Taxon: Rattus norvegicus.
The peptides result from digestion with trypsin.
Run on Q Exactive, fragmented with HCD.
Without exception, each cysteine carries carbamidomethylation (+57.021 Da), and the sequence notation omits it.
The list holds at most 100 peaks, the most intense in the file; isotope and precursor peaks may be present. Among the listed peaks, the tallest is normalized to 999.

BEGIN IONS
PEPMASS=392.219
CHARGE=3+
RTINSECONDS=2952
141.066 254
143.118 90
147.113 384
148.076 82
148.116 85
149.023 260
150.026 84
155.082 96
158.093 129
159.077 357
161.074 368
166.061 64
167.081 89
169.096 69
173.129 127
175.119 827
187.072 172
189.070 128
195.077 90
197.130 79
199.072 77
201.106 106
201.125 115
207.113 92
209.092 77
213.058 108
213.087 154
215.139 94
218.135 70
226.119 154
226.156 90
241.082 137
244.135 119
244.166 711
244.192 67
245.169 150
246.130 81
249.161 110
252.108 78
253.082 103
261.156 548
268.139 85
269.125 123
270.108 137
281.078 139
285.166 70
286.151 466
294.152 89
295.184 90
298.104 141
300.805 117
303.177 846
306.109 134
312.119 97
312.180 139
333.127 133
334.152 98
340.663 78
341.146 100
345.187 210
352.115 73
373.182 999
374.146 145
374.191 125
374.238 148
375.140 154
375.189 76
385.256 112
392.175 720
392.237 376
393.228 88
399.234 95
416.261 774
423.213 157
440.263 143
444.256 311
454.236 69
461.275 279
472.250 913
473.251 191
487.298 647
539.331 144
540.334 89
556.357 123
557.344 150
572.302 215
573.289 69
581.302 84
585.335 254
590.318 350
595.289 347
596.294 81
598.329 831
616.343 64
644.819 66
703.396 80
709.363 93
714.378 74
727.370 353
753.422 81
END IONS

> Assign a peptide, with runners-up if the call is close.
#1 RSEVLESLNK - 0.98

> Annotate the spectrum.
y1 +K 147.113, y2 +N 261.156, y3 +L 374.238, y4 +S 461.275, y5 +E 590.318, y6 +L 703.396, b3 +RSE 373.182, b4 +V 472.250, b5 +L 585.335, b6 +E 714.378, y5-H2O 572.302, y5-NH3 573.289, b4-H2O 454.236, a3 345.187, a4 444.256, a5 557.344, y1 13C 148.116, b4 13C 473.251

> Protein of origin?
Alpha-1-macroglobulin (A1m, Q63041), residues 1177 to 1186 (other genes whose proteins hold it: 1).

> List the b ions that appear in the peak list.
b3, b4, b5 and b6.

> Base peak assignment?
The m/z 373.182 peak is b3, meaning the first 3 residues (RSE), charge 1+.